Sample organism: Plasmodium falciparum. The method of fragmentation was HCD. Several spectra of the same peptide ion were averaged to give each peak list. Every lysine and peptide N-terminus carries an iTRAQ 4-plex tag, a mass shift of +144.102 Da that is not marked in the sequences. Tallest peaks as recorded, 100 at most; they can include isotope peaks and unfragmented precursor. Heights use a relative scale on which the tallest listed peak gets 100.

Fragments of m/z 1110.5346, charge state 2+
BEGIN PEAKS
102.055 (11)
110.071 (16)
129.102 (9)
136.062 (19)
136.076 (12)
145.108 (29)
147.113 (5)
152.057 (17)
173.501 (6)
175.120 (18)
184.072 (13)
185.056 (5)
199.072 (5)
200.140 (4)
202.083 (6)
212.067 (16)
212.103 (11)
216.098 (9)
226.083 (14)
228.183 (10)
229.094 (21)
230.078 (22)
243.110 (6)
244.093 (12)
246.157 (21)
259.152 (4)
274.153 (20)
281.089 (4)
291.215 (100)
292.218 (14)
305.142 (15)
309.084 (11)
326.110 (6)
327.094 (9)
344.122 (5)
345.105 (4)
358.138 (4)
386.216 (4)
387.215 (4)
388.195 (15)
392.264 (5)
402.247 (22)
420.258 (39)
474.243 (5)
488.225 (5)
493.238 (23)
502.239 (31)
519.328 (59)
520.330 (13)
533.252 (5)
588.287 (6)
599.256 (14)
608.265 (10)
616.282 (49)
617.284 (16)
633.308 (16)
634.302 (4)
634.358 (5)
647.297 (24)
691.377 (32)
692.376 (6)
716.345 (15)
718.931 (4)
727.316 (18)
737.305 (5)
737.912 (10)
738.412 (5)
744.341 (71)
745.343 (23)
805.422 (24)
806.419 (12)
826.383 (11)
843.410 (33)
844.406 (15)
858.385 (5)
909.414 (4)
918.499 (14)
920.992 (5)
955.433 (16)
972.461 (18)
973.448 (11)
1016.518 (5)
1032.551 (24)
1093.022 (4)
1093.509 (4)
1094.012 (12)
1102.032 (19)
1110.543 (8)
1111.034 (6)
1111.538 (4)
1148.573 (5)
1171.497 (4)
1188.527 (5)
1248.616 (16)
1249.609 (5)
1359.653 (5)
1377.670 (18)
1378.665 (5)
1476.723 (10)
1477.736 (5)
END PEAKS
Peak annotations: 291.215 is y1 +K; 420.258 is y2 +E; 519.328 is y3 +V; 634.358 is y4 +D; 691.377 is y5 +G; 805.422 is y6 +N; 918.499 is y7 +L; 1032.551 is y8 +N; 1248.616 is y10 +TD; 1377.670 is y11 +E; 1476.723 is y12 +V; 274.153 is b1 +E; 388.195 is b2 +N; 502.239 is b3 +N; 616.282 is b4 +N; 744.341 is b5 +Q; 843.410 is b6 +V; 972.461 is b7 +E; 1188.527 is b9 +TD; 402.247 is y2-H2O; 1359.653 is y11-H2O; 599.256 is b4-NH3; 727.316 is b5-NH3; 826.383 is b6-NH3; 955.433 is b7-NH3; 1171.497 is b9-NH3; 246.157 is a1; 474.243 is a3; 588.287 is a4; 716.345 is a5; 1102.032 is prec-NH3^2; 1110.543 is prec^2; 202.083 is internal DN-CO; 229.094 is internal NN; 230.078 is internal DN; 243.110 is internal NQ; 102.055 is imm E; 145.108 is tag ion; 292.218 is y1 isotope; 520.330 is y3 isotope; 617.284 is b4 isotope; 692.376 is y5 isotope; 745.343 is b5 isotope; 806.419 is y6 isotope; 844.406 is b6 isotope; 973.448 is b7 isotope; 1111.034 is prec^2 isotope; 1111.538 is prec^2 2nd isotope; 1249.609 is y10 isotope; 1378.665 is y11 isotope; 1477.736 is y12 isotope
Proposed sequence: ENNNQVETDNLNGDVEK - 0.99
Mods: only the fixed ones; Elemental formula: C84[13C]6H146N26[15N]2O37; Theoretical neutral mass: 2219.0546 Da; Explained intensity: 69%; Bond coverage: 15 of 16; Order not shown by the fragments: T8-D9